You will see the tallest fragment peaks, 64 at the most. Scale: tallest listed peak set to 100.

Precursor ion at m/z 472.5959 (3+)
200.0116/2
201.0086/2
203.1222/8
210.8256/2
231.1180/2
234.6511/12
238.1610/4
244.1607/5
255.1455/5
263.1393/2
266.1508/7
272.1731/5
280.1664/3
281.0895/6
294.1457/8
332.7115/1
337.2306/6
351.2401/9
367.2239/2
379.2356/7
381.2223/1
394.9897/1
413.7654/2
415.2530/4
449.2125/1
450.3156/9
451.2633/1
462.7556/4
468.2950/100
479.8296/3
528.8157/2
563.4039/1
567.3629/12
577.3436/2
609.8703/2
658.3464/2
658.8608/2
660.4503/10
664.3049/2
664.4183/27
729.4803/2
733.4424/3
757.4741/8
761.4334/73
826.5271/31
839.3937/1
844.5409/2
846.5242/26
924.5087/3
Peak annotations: 238.1610: y2 +GR[Label:13C(6)], 337.2306: y3 +V, 450.3156: y4 +L, 563.4039: y5 +L, 660.4503: y6 +P, 924.5087: y8 +PS[Phospho], 462.7556: y8(2+), 528.8157: y9(2+) +K[Label:2H(4)], 658.8608: y11(2+) +ME, 231.1180: b2 +VM, 729.4803: y7-H3PO4, 826.5271: y8-H3PO4, 413.7654: y8-H3PO4(2+), 479.8296: y9-H3PO4(2+), 609.8703: y11-H3PO4(2+), 658.3464: b6-H3PO4, 203.1222: a2
Match: VMEK[Label:2H(4)]PS[Phospho]PLLVGR[Label:13C(6)] (high)
Modified residues: a SILAC label on K4, phosphorylation on S6 and a heavy SILAC label on R12
Calculated mass: 1414.7653 Da
Precursor mass error: +0.4 ppm
Explained intensity: 21%
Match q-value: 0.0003
Measured neutral mass: 1414.766 Da
Residues whose order the peaks leave open: P5-S6, G11-R12

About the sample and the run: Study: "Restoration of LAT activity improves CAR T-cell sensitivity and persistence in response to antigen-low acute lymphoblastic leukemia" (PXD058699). Biological source: Homo sapiens. enzyme=trypsin. The mass spectrometer used for acquisition was Q Exactive HF-X. Fragment peaks have been charge-reduced to 1+ wherever their charge could be determined.